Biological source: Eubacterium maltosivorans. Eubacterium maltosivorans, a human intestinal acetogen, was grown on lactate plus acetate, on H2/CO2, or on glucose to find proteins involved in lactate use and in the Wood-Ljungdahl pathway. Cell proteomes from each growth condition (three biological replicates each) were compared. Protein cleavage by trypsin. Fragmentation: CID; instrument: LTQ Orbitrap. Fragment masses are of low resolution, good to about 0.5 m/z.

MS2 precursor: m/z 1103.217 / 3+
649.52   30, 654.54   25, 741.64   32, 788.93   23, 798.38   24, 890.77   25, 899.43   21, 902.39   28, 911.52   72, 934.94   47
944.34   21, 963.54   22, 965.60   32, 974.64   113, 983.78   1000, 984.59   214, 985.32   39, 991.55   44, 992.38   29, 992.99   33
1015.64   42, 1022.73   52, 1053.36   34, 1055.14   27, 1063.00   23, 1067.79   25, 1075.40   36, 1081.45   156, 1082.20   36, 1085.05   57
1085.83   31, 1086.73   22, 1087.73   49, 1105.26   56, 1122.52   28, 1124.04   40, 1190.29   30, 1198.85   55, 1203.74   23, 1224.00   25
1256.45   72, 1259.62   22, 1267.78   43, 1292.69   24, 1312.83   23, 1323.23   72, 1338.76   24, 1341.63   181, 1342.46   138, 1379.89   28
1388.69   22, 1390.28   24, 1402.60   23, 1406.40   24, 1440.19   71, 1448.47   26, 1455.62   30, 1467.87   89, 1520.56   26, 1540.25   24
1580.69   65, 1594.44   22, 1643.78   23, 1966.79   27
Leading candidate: QVGGDKVEVSMLVPPGAESHSYEPTPQDIIK (0.60)
Ions assigned: [(911.52, "y_8"), (974.64, "y_18-H2O++"), (983.78, "y_18++"), (1081.45, "y_20-NH3++"), (1203.74, "y_10"), (1312.83, "y_24++"), (1467.87, "b_28++"), (1643.78, "y_14")]